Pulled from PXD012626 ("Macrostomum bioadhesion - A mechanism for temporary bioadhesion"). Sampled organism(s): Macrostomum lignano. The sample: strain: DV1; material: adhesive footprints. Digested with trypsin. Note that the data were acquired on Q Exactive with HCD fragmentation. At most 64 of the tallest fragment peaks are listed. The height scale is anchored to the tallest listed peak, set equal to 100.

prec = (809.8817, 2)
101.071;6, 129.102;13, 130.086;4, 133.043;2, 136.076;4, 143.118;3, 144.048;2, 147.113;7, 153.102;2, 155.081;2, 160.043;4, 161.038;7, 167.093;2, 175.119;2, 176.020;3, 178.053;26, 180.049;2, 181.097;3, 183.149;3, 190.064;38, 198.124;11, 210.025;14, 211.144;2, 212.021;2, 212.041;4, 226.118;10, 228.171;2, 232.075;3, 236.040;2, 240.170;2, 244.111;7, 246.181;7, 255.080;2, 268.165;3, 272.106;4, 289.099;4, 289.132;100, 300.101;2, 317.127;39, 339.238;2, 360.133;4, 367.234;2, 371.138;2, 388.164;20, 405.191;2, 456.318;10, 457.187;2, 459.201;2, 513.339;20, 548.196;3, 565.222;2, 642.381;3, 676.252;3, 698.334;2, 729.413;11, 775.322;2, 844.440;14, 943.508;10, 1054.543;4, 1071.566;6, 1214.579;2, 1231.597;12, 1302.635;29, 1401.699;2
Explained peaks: 289.13 [a2]; 317.13 [b2]; 190.06 [a1]; 1302.64 [y12]; 513.34 [y5]; 388.16 [b3]; 844.44 [y8]; 129.10 [y1-H2O]; 1231.60 [y11]; 729.41 [y7]; 456.32 [y4]; 943.51 [y9]; 246.18 [y2]; 147.11 [y1]; 101.07 [Q immonium]; 1071.57 [y10]; 1054.54 [y10-NH3]; 360.13 [AC[Carbamidomethyl]Q internal]; 289.10 [C[Carbamidomethyl]Q internal]; 130.09 [y1-NH3]; 642.38 [y6]; 232.08 [AC[Carbamidomethyl] internal]; 183.15 [PI-CO internal]; 548.20 [b4]; 268.17 [GPI internal]; 676.25 [b5]; 211.14 [PI internal]; 367.23 [GPIV internal]; 459.20 [VAC[Carbamidomethyl]Q internal]; 133.04 [C(cam) immonium]; 775.32 [b6]; 1401.70 [y13]; 1214.58 [y11-NH3]; 155.08 [GP internal]; 228.17 [y2-H2O]
Proposed sequence: [Carbamidomethyl]-C[Carbamidomethyl]VAC[Carbamidomethyl]QVDSEGPIVK
Match confidence: favoured
Close rivals: none
Neutral mass: 1617.749 Da